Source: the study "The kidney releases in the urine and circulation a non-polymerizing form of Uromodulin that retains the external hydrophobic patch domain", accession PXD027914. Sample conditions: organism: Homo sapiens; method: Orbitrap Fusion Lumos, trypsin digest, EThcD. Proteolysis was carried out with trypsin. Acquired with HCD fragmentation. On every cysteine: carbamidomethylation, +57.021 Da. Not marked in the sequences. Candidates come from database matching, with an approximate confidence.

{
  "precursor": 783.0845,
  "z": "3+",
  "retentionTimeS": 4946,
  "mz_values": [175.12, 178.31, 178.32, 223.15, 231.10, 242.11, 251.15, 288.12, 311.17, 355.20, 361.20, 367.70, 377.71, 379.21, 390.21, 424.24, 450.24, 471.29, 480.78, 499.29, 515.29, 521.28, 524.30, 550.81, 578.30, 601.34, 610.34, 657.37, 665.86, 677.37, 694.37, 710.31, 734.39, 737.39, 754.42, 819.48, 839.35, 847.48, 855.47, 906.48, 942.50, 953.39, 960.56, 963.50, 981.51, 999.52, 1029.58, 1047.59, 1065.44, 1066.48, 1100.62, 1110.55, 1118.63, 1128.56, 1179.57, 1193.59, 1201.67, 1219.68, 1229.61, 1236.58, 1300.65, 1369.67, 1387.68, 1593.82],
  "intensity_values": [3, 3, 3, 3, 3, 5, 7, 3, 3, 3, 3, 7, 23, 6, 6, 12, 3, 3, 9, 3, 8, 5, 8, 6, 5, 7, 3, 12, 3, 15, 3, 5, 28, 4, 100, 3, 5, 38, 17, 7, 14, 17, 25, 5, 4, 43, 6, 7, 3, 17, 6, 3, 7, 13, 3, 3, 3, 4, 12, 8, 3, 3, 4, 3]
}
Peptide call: HLQAAGVGLLSATEGSTPPAVSGAR, very strong
Modifications: none
Precursor error: +1.1 ppm
Intensity explained: 85%
Backbone bonds with an ion: 19 of 24
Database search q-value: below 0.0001
Order not shown by the fragments: H1-L2, P19-V21, S22-A24
Annotated peaks: 175.12 y1 | 390.21 y4 | 657.37 y7 | 754.42 y8 | 377.71 y8++ | 855.47 y9 | 942.50 y10 | 999.52 y11 | 1128.56 y12 | 1229.61 y13 | 1300.65 y14 | 1387.68 y15 | 251.15 b2 | 379.21 b3 | 450.24 b4 | 521.28 b5 | 578.30 b6 | 677.37 b7 | 734.39 b8 | 367.70 b8++ | 847.48 b9 | 424.24 b9++ | 960.56 b10 | 480.78 b10++ | 1047.59 b11 | 524.30 b11++ | 1118.63 b12 | 1219.68 b13 | 610.34 b13++ | 1593.82 b17 | 737.39 y8-NH3 | 981.51 y11-H2O | 1110.55 y12-H2O | 1369.67 y15-H2O | 361.20 b3-H2O | 1029.58 b11-H2O | 515.29 b11-H2O++ | 1100.62 b12-H2O | 550.81 b12-H2O++ | 1201.67 b13-H2O | 601.34 b13-H2O++ | 665.86 b14-H2O++ | 694.37 b15-H2O++ | 223.15 a2 | 819.48 a9 | 231.10 int(TE) | 288.12 int(TEG) | 355.20 int(PAVS)